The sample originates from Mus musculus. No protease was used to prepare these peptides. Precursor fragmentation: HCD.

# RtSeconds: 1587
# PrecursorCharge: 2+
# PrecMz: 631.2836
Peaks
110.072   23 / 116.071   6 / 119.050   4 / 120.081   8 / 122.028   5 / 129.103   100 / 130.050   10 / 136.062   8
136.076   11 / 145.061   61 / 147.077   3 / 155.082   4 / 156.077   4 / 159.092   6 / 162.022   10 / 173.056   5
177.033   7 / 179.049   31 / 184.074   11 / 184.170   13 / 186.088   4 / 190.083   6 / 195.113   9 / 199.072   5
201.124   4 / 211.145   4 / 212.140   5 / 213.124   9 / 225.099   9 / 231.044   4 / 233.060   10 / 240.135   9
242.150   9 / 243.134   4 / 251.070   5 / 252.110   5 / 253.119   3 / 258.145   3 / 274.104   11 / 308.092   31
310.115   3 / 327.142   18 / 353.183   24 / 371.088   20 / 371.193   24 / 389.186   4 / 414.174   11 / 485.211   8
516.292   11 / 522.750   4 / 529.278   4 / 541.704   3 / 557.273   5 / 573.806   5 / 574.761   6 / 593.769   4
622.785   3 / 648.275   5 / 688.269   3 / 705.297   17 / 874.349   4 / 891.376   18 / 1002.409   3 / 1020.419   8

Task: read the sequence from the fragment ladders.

Precursor (2+) at m/z 631.2836: neutral mass 1260.553 Da.

The y ions, taken from the C-terminus, build up from water plus a proton (19.018):
y2 190.083: +171.065 = a gap that fits G + N (order open)
y3 327.142: +137.059 = H
y4 414.174: +87.032 = S
y5 485.211: +71.037 = A
y6 648.275: +163.064 = Y
y7 705.297: +57.022 = G
y8 891.376: +186.079 = W
y9 1020.419: +129.043 = E
The gap from the last y ion to the whole peptide (MH+) is 241.14, which corresponds to a gap that fits L/I + Q (order open)

b ladder as read from the N-terminus, with a proton (1.007) as the base:
b2 242.150: +241.143 = a gap that fits L/I + Q (order open)
b3 371.193: +129.043 = E
b4 557.273: +186.080 = W

Putting the steps together: <gap 241.143>EWGYASH<gap 171.065>. This is not a full sequence.

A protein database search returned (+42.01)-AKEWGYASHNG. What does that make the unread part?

(+42.01)-AK accounts for the 241.143 gap (calc. 241.143).
NG accounts for the 171.065 gap (calc. 171.064).
Calculated mass 1260.552 Da; observed 1260.553 Da.

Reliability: very strong
Peak annotations: 371.193 b3, 353.183 b3-H2O, 110.072 imm. H, 891.376 y8, 327.142 y3, 705.297 y7, 414.174 y4, 136.076 imm. Y, 242.150 b2, 485.211 y5, 1020.419 y9, 190.083 y2, 574.761 y10 2+, 159.092 imm. W, 173.056 y2-NH3, 557.273 b4, 648.275 y6, 389.186 b6 2+, 874.349 y8-NH3, 529.278 a4, 593.769 b10 2+, 688.269 y7-NH3, 310.115 y3-NH3, 1002.409 y9-H2O